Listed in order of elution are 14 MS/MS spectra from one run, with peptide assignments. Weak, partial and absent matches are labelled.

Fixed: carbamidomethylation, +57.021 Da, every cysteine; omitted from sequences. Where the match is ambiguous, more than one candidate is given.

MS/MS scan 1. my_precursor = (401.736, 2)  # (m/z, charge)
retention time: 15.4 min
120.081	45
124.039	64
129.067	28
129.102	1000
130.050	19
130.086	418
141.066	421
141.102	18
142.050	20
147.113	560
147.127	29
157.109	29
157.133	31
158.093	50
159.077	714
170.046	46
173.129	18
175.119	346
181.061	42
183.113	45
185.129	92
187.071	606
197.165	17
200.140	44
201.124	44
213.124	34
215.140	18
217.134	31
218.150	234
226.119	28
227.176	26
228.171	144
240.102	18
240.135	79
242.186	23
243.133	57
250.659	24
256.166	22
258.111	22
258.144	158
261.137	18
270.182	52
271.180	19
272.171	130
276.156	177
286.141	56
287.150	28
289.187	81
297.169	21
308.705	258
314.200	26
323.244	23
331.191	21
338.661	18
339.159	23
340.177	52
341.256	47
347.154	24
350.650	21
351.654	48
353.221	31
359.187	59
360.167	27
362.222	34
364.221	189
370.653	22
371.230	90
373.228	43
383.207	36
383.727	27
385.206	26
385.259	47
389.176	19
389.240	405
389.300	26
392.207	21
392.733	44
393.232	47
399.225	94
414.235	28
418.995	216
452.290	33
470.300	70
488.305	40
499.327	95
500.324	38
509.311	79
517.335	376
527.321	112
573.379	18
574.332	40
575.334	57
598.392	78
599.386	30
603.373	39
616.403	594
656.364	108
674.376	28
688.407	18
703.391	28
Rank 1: ADVKLEK
Assignment confidence: 0.98
Could also be: nothing close
Labelled peaks: y(1)-H2O (129.102), y(1)-NH3 (130.086), y(1) (147.113), a(2) (159.077), b(2) (187.071), internal-LE-CO (215.140), internal-VK (228.171), internal-KL (242.186), internal-LE (243.133), y(4)-NH3++ (250.659), a(3) (258.144), y(2) (276.156), b(3) (286.141), y(5)++ (308.705), internal-VKL (341.256), y(3)-H2O (371.230), y(3) (389.240), precursor-H2O++ (392.733), b(4) (414.235), internal-VKLE (470.300), y(4)-H2O (499.327), b(5)-H2O (509.311), y(4) (517.335), b(5) (527.321), y(5)-H2O (598.392), y(5) (616.403), b(6) (656.364)

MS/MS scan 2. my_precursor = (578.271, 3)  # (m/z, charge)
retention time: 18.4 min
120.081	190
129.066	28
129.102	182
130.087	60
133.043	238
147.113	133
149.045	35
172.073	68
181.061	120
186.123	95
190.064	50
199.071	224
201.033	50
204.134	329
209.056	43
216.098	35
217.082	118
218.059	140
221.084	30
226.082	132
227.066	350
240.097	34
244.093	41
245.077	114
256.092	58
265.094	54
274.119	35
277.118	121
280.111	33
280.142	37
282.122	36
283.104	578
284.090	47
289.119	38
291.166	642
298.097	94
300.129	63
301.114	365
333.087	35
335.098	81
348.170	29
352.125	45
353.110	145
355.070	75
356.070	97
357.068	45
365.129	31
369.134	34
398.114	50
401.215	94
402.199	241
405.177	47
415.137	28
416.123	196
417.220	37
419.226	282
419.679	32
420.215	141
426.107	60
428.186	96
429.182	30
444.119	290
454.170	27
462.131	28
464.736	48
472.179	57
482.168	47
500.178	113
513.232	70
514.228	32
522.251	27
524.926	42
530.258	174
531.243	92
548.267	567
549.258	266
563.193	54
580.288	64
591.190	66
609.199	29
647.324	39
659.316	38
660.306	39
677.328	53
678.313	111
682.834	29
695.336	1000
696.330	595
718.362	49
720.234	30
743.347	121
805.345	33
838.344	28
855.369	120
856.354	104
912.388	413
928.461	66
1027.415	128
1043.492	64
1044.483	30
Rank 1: CHAAHLN[Deamidated]GKYYQGGR
Assignment confidence: 0.80
Could also be: nothing close
Labelled peaks: a(1) (133.043), b(5)-H2O++ (280.111), b(5)++ (289.119), b(2) (298.097), b(3) (369.134), y(4) (417.220), y(8)++ (464.736), y(9)++ (522.251), y(14)+++ (524.926), y(5) (580.288), y(11)++ (647.324), y(12)++ (682.834), y(13)++ (718.362), y(6) (743.347), b(7) (805.345), y(8) (928.461), y(9) (1043.492)

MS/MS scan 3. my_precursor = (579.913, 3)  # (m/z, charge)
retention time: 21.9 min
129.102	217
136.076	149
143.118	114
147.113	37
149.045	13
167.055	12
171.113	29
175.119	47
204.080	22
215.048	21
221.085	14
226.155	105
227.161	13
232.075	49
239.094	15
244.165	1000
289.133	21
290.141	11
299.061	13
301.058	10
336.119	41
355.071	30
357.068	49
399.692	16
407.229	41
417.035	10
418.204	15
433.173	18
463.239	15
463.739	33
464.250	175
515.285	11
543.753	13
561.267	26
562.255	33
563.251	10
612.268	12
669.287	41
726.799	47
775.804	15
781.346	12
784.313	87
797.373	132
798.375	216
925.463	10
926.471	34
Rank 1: GLDN[Deamidated]NYCRNPDNER
Assignment confidence: 0.90
Could also be: nothing close
Labelled peaks: immonium Y (136.076), a(2) (143.118), b(2) (171.113), y(1) (175.119), y(3) (418.204), y(9)++ (612.268), y(10)++ (669.287), y(11)++ (726.799), y(12)-NH3++ (775.804), y(12)++ (784.313)

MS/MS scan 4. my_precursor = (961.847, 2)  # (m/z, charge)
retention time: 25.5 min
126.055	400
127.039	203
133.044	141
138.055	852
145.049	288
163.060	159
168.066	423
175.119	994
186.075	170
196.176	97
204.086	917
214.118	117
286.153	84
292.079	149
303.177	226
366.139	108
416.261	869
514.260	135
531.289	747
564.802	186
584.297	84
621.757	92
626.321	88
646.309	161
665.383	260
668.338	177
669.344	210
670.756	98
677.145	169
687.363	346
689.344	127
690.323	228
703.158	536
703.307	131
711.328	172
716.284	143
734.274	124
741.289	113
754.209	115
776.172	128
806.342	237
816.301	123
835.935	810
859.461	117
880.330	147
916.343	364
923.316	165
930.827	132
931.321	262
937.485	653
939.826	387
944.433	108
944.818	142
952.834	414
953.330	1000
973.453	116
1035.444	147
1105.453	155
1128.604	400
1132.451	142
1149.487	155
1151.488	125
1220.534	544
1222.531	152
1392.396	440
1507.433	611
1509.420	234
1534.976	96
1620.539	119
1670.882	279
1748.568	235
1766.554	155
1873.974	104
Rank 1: MCCNDANTQCDDLQR + a sodium ion in place of a proton (+21.982 Da) (site open)
Assignment confidence: 0.90
Could also be: nothing close
Labelled peaks: immonium C(cam) (133.044), y(1) (175.119), y(2)-NH3 (286.153), b(2) (292.079), y(2) (303.177), y(3) (416.261), y(4)-NH3 (514.260), y(4) (531.289), y(5) (646.309), y(11)-NH3++ (670.756), b(5) (703.158), y(6) (806.342), y(13)++ (816.301), precursor-H2O++ (952.834), precursor-NH3++ (953.330), y(8) (1035.444), y(9)-NH3 (1132.451), y(9) (1149.487), y(10) (1220.534), b(11) (1392.396), b(12) (1507.433), b(13) (1620.539), b(14) (1748.568)

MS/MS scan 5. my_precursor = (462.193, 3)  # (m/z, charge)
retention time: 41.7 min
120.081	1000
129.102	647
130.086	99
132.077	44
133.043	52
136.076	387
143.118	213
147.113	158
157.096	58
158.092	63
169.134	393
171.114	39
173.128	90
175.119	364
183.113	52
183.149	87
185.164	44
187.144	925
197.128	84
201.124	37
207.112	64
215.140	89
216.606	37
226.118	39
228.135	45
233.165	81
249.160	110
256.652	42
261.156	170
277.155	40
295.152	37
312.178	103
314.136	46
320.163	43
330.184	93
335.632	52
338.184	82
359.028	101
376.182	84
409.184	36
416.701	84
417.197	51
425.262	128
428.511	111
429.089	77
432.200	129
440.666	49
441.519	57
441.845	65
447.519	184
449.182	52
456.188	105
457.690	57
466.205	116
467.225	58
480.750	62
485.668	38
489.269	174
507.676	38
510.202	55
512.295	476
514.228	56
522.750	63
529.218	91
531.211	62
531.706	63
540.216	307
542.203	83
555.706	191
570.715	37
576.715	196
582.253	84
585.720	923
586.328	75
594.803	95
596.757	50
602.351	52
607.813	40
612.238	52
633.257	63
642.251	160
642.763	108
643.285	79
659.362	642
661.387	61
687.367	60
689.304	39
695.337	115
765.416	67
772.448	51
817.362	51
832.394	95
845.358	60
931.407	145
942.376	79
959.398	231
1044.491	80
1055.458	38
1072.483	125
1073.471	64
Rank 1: TLSLCEPNPCR + a calcium ion in place of two protons (+37.947 Da) (site open)
Assignment confidence: 0.90
Could also be: nothing close
Labelled peaks: immonium C(cam) (133.043), y(1)-NH3 (158.092), y(1) (175.119), a(2) (187.144), b(2)-H2O (197.128), b(2) (215.140), y(3)++ (216.606), y(10)+++ (428.511), y(3) (432.200), precursor-H2O+++ (456.188), y(7)++ (485.668), y(4)-NH3 (529.218), y(8)++ (542.203), y(9)-H2O++ (576.715), y(9)++ (585.720), y(10)-H2O++ (633.257), y(10)++ (642.251)

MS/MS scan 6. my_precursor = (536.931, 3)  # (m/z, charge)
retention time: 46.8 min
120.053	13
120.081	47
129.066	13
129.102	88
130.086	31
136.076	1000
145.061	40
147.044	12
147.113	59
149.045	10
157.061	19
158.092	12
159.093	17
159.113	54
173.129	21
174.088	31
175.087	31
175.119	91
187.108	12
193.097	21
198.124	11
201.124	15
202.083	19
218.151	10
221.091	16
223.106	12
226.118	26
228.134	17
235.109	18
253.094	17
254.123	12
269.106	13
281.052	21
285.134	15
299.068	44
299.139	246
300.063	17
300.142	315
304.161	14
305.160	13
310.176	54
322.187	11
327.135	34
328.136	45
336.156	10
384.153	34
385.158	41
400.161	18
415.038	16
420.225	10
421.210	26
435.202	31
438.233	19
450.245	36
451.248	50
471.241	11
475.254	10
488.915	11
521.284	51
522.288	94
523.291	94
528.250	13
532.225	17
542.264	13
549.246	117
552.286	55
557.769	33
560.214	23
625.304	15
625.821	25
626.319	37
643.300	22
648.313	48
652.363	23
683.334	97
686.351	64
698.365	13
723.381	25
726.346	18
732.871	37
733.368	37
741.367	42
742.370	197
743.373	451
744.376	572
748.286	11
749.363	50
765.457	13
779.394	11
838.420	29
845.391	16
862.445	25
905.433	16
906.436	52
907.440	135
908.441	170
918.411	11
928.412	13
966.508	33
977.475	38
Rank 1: GSVDFHKDWVQYK
Assignment confidence: 0.99
Could also be: nothing close
Labelled peaks: immonium F (120.081), y(1)-H2O (129.102), y(1)-NH3 (130.086), immonium Y (136.076), b(2) (145.061), y(1) (147.113), immonium W (159.093), b(3)-H2O (226.118), y(2) (310.176), internal-DFH (400.161), y(3)-H2O (420.225), y(3)-NH3 (421.210), y(3) (438.233), y(11)+++ (488.915), y(8)++ (552.286), y(9)++ (625.821), y(9)++ M+1 (626.319), y(10)++ (683.334), y(5) (723.381), y(11)++ (732.871), y(11)++ M+1 (733.368), y(6) (838.420), y(7) (966.508)

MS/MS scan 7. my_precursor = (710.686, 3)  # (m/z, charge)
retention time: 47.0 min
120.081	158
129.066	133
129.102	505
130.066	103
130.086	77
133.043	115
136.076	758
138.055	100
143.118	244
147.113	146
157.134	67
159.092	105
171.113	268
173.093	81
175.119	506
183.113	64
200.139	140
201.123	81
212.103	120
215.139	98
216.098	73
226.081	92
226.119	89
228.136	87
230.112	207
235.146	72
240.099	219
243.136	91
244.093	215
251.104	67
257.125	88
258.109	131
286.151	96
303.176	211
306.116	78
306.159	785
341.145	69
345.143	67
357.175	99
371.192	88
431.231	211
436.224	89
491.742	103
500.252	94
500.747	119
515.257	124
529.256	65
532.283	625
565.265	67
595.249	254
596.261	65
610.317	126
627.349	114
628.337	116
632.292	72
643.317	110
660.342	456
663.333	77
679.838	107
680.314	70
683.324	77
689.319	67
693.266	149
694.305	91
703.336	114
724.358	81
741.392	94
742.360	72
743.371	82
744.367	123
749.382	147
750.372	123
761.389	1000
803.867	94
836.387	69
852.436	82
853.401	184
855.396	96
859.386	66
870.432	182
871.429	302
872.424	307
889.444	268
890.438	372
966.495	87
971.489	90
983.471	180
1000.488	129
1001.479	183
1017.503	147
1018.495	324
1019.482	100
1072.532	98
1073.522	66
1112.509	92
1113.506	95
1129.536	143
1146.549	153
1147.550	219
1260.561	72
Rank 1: VATQNINELEQ[Deamidated]QTQTQQR
Assignment confidence: 0.50
Could also be: VATQNINELEQQ[Deamidated]TQTQQR (0.35)
The peaks do not settle the modification site.
Labelled peaks (top candidate): a(2) (143.118), b(2) (171.113), internal-AT (173.093), y(1) (175.119), internal-NI-CO (200.139), internal-TQ-H2O (212.103), internal-EL-CO (215.139), internal-NE-CO (216.098), internal-NE-H2O (226.081), internal-NI (228.136), internal-TQ (230.112), internal-EL (243.136), internal-NE (244.093), internal-QQ (257.125), internal-Q[Deamidated]Q (258.109), y(2)-NH3 (286.151), y(2) (303.176), internal-INE (357.175), y(3) (431.231), y(7)-H2O++ (436.224), y(8)-H2O++ (500.747), y(4)-NH3 (515.257), y(4) (532.283), y(9)-H2O++ (565.265), b(6)-NH3 (610.317), b(6) (627.349), y(5)-NH3 (643.317), y(5) (660.342), b(7)-NH3 (724.358), b(7) (741.392), y(6)-H2O (743.371), y(6)-NH3 (744.367), y(6) (761.389), b(8)-H2O (852.436), b(8)-NH3 (853.401), b(8) (870.432), y(7)-H2O (871.429), y(7)-NH3 (872.424), y(7) (889.444), b(9)-NH3 (966.495), y(8)-H2O (1000.488), y(8)-NH3 (1001.479), y(8) (1018.495), y(9)-H2O (1129.536), y(9) (1147.550)

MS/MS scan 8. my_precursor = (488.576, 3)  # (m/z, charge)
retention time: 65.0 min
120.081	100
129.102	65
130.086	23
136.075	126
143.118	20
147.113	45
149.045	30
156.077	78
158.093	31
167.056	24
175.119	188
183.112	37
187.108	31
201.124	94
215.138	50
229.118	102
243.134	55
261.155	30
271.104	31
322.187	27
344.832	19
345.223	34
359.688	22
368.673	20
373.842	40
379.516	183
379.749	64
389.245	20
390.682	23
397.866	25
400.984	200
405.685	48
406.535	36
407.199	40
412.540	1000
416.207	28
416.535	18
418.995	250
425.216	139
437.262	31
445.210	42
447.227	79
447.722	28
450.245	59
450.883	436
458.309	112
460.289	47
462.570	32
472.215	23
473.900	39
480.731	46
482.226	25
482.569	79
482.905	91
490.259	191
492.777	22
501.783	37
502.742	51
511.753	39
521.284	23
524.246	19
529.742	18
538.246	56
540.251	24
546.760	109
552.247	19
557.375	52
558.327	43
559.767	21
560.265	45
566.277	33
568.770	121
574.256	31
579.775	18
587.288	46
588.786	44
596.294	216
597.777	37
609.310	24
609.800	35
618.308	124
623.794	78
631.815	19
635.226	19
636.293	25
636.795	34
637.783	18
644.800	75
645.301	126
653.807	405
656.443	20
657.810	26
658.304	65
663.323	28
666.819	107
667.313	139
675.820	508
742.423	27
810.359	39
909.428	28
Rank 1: IDVNEIGPQALTR and a calcium ion in place of two protons (+37.947 Da), position not fixed by the fragments
Assignment confidence: 0.90
Could also be: nothing close
Labelled peaks: y(1)-NH3 (158.093), y(1) (175.119), a(2) (201.124), b(2) (229.118), y(10)+++ (379.516), y(3) (389.245), y(11)+++ (412.540), y(12)+++ (450.883), y(4) (460.289), precursor-H2O+++ (482.569), precursor-NH3+++ (482.905), y(9)-H2O++ (502.742), y(9)++ (511.753), y(10)-H2O++ (559.767), y(10)-NH3++ (560.265), y(10)++ (568.770), y(11)-H2O++ (609.310), y(11)-NH3++ (609.800), y(11)++ (618.308), y(12)-H2O++ (666.819), y(12)-NH3++ (667.313), y(12)++ (675.820), y(7) (742.423)

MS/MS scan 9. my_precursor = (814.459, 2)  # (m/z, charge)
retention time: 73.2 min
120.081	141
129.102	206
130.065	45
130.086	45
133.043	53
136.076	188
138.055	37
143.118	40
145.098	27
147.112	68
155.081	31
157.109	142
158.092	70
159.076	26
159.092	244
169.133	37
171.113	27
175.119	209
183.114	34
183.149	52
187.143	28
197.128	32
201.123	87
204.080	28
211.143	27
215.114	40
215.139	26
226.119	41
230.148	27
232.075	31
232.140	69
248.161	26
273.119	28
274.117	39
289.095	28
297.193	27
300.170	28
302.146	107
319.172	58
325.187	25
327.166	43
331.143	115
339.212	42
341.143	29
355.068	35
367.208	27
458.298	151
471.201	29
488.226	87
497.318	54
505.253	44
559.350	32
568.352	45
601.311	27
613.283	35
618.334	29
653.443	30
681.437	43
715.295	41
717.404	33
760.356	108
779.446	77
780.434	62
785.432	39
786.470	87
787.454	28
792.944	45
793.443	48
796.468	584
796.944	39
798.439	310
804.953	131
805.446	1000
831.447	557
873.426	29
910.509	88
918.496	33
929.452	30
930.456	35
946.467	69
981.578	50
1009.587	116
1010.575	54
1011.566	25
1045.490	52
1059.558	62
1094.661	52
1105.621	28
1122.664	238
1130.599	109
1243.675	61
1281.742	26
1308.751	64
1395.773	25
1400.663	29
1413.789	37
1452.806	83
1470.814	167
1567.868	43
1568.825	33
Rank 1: RGGIIAIDNVLWSGR via the M+1 peak
Assignment confidence: 0.99
Could also be: nothing close
Labelled peaks: internal-GI-CO (143.118), y(1)-H2O (157.109), y(1)-NH3 (158.092), immonium W (159.092), internal-GI (171.113), y(1) (175.119), y(2)-NH3 (215.114), y(2) (232.140), internal-WS (274.117), internal-LW (300.170), y(3)-NH3 (302.146), y(3) (319.172), b(4)-NH3 (367.208), y(4)-NH3 (488.226), b(5) (497.318), y(4) (505.253), b(6) (568.352), y(5)-NH3 (601.311), y(5) (618.334), a(7) (653.443), b(7) (681.437), y(6) (717.404), b(8)-NH3 (779.446), b(8) (796.468), precursor-H2O++ (804.953), precursor-NH3++ (805.446), y(7) (831.447), b(9) (910.509), y(8)-NH3 (929.452), y(8)-NH3 M+1 (930.456), y(8) (946.467), a(10) (981.578), b(10) (1009.587), y(9) (1059.558), a(11) (1094.661), b(11) (1122.664), y(10) (1130.599), y(11) (1243.675), b(12) (1308.751), b(13) (1395.773), y(13) (1413.789), b(14) (1452.806), y(14) (1470.814)

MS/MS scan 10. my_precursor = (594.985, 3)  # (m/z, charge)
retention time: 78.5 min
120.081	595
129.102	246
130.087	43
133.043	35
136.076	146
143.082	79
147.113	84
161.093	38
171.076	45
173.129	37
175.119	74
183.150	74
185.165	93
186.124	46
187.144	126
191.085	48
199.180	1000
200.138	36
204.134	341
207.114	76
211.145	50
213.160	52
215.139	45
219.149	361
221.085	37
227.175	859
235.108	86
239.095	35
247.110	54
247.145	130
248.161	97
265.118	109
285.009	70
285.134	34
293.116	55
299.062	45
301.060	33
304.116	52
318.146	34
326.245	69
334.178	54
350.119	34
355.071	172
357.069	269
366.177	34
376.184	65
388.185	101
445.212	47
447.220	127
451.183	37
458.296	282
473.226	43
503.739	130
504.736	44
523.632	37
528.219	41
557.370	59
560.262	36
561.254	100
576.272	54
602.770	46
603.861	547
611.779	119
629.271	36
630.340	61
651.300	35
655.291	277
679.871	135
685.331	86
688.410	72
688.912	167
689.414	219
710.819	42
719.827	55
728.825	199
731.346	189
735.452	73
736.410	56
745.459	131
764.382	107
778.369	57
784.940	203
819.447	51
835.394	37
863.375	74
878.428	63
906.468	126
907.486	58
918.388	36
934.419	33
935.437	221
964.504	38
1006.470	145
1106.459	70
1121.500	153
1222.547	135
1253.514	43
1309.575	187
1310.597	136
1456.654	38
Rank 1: YKTEQ[Deamidated]LISMMVPITK
Assignment confidence: 0.80
Could also be: nothing close
Labelled peaks: y(1)-H2O (129.102), y(1)-NH3 (130.087), immonium Y (136.076), y(1) (147.113), y(2) (248.161), b(3)-NH3 (376.184), y(4) (458.296), y(5) (557.370), b(5) (651.300), y(6) (688.410), b(6) (764.382), y(7) (819.447), y(8) (906.468), b(8) (964.504)

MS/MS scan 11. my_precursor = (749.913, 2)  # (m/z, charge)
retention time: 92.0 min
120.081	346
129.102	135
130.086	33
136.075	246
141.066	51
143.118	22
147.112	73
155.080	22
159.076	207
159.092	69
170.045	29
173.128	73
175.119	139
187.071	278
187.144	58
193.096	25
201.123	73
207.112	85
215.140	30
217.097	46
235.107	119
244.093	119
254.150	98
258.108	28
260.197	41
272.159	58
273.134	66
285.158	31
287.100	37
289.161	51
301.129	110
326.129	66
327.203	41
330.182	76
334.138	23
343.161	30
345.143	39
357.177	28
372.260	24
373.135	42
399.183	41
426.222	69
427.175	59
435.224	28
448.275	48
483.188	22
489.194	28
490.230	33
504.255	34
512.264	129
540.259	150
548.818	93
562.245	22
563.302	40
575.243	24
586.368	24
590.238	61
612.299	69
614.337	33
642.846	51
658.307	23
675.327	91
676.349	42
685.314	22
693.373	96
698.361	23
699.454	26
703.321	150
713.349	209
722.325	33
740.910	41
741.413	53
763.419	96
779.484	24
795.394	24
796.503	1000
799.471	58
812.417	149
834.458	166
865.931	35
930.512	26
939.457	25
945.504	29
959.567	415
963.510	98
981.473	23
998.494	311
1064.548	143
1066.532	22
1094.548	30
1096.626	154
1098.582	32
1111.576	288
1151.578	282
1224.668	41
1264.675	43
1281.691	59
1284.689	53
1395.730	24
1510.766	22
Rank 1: ITGMHYPLAQLVR
Assignment confidence: 0.99
Could also be: nothing close
Labelled peaks: immonium Y (136.075), y(1) (175.119), a(2) (187.144), b(2) (215.140), b(3)-H2O (254.150), b(3) (272.159), internal-GMH (326.129), b(6)-H2O++ (343.161), internal-TGMH (427.175), internal-GMHY (489.194), a(5) (512.264), b(5) (540.259), y(9)++ (548.818), y(5) (586.368), y(10)++ (614.337), y(11)++ (642.846), a(6) (675.327), b(6)-H2O (685.314), y(12)++ (693.373), y(6) (699.454), b(6) (703.321), precursor-H2O++ (740.910), precursor-H2O++ M+1 (741.413), y(7)-NH3 (779.484), y(7) (796.503), y(8) (959.567), b(10)-H2O (1094.548), y(9) (1096.626), y(11) (1284.689)

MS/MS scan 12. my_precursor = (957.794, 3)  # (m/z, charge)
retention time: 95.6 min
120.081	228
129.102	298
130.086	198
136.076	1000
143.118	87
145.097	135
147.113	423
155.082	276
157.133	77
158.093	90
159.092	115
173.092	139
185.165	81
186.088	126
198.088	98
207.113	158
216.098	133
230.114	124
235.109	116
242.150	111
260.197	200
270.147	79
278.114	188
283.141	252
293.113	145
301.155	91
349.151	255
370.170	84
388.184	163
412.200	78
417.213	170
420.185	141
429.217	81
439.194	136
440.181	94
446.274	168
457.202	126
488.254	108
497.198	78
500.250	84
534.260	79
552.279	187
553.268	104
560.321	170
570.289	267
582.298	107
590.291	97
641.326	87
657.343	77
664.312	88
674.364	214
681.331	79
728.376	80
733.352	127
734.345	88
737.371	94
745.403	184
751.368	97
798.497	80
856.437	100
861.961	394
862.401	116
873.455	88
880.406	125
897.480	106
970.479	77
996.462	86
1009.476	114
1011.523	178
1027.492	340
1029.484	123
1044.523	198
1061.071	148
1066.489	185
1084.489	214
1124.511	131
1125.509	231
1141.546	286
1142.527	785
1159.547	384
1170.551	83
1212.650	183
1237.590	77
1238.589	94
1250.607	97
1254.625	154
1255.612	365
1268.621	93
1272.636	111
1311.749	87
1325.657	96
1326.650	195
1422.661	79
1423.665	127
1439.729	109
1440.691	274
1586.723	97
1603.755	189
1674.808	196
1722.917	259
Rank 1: not identified

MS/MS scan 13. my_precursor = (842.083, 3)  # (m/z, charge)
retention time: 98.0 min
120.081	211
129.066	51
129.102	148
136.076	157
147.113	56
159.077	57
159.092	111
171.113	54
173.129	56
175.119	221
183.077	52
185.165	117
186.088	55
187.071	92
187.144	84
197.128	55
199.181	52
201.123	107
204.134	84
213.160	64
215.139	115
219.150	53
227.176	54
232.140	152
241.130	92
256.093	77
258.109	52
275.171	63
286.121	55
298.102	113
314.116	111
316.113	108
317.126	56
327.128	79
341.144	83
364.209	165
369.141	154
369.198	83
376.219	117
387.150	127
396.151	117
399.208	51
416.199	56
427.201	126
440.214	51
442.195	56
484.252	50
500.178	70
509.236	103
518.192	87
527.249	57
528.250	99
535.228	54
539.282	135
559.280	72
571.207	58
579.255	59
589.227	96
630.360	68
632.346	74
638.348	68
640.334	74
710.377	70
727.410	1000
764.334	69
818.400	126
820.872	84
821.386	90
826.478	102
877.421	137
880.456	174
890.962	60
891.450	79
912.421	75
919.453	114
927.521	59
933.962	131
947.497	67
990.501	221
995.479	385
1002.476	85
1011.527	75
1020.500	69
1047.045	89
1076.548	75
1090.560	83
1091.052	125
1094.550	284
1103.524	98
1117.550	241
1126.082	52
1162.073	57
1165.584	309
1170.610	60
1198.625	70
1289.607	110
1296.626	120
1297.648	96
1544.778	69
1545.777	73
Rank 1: EGSASILILLTDGDPTTGETNLER with a sodium ion in place of a proton (+21.982 Da); the site is not settled
Assignment confidence: 0.90
Could also be: nothing close
Labelled peaks: a(2) (159.077), y(1) (175.119), b(2) (187.071), b(3)-H2O (256.093), b(4)-H2O (327.128), b(6)-H2O (527.249), y(10)++ (559.280), y(5) (632.346), b(7)-H2O (640.334), y(14)++ (764.334), y(7) (818.400), y(15)++ (820.872), y(16)++ (877.421), y(8) (919.453), y(17)++ (933.962), y(18)++ (990.501), y(9) (1020.500), y(19)++ (1047.045), y(20)++ (1090.560), y(20)++ M+1 (1091.052), y(10) (1117.550), y(21)++ (1126.082), y(12) (1289.607)

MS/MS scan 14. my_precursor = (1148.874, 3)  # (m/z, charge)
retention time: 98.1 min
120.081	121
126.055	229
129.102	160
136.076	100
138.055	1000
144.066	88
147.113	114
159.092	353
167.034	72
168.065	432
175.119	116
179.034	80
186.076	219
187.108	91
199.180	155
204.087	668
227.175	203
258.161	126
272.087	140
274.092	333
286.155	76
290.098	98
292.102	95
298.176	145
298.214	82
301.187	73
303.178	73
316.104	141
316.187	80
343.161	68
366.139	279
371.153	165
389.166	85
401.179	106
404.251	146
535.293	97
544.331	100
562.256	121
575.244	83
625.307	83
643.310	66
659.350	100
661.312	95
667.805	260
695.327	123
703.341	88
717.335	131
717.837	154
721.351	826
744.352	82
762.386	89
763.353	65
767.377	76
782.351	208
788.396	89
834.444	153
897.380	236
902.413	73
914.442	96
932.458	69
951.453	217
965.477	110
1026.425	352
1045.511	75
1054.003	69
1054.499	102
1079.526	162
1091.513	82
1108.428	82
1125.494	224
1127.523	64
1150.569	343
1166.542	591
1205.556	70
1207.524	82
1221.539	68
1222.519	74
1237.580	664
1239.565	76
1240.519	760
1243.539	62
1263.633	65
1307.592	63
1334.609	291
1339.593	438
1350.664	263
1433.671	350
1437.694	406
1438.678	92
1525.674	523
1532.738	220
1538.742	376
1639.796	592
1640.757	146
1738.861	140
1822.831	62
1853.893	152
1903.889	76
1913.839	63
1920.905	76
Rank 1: ILAYYHTNN[Deamidated]NEVVSDSVWVDVKDSCMGSLK
Assignment confidence: 0.40
Could also be: ILAYYHTN[Deamidated]NNEVVSDSVWVDVKDSCMGSLK (0.30)
The peaks do not settle the modification site.
Labelled peaks (top candidate): y(1)-H2O (129.102), immonium Y (136.076), y(1) (147.113), immonium W (159.092), a(2) (199.180), b(2) (227.175), internal-SDS-H2O (272.087), internal-SDS (290.098), b(3) (298.214), internal-NEV (343.161), internal-VSDS (389.166), internal-WVD (401.179), y(4) (404.251), y(5) (535.293), y(12)-NH3++ (661.312), b(11)++ (667.805), y(6) (695.327), b(12)++ (717.335), b(12)++ M+1 (717.837), y(7) (782.351), y(8) (897.380), b(16)-H2O++ (902.413), b(18)++ (1054.003), b(18)++ M+1 (1054.499), b(9) (1091.513), b(10) (1205.556), y(11)-H2O (1221.539), y(11) (1239.565), b(11) (1334.609), b(12) (1433.671), b(13) (1532.738), b(29)-H2O++ (1640.757), b(17)-NH3 (1903.889), b(17) (1920.905)

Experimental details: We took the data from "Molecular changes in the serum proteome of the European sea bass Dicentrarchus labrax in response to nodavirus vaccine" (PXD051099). The sample under study is from Dicentrarchus labrax. Conditions of this sample: material: blood serum. Enzyme: trypsin. Spectrometer: Orbitrap Exploris 480.